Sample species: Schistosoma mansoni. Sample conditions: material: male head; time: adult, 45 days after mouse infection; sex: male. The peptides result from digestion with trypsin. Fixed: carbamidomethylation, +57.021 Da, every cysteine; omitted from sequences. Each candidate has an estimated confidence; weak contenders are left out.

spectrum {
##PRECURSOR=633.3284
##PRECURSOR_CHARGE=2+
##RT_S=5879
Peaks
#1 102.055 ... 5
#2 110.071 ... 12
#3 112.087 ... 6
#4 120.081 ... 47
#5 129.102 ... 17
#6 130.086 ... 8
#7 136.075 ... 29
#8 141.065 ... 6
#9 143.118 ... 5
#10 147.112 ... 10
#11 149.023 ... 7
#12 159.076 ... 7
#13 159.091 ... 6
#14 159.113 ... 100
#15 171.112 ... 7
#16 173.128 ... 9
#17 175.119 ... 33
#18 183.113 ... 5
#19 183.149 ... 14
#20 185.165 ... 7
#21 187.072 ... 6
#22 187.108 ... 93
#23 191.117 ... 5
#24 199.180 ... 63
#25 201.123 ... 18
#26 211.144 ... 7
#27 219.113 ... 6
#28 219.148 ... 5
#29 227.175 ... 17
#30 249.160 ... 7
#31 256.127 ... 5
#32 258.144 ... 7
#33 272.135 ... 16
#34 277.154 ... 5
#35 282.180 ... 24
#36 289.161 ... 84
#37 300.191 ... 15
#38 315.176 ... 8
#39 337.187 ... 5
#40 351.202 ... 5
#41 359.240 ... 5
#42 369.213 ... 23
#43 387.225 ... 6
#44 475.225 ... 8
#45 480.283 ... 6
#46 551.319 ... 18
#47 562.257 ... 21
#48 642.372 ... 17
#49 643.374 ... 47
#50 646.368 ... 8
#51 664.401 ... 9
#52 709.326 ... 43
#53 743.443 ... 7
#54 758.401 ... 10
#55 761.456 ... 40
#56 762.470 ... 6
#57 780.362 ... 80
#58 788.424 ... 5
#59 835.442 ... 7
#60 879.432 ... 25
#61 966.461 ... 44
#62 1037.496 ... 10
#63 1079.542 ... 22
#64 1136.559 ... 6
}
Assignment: SVLSVAFSADNR
Probability: 99%
Mods: none
Monoisotopic mass: 1264.6412 Da
Precursor mass error: +0.9 ppm
Share of listed intensity explained: 64%
Bonds covered: 9 of 11
Peak annotations:
  175.119 y1
  289.161 y2
  475.225 y4
  562.257 y5
  709.326 y6
  780.362 y7
  879.432 y8
  966.461 y9
  1079.542 y10
  187.108 b2
  300.191 b3
  387.225 b4
  272.135 y2-NH3
  282.180 b3-H2O
  369.213 b4-H2O
  159.113 a2
  141.065 internal SA-H2O
  143.118 internal VA-CO
  159.076 internal SA
  171.112 internal VA
  173.128 internal LS-CO
  183.113 internal LS-H2O
  187.072 internal AD
  191.117 internal AF-CO
  201.123 internal LS
  219.113 internal AF
  258.144 internal SVA
  112.087 imm(R-NH3)
  120.081 imm(F)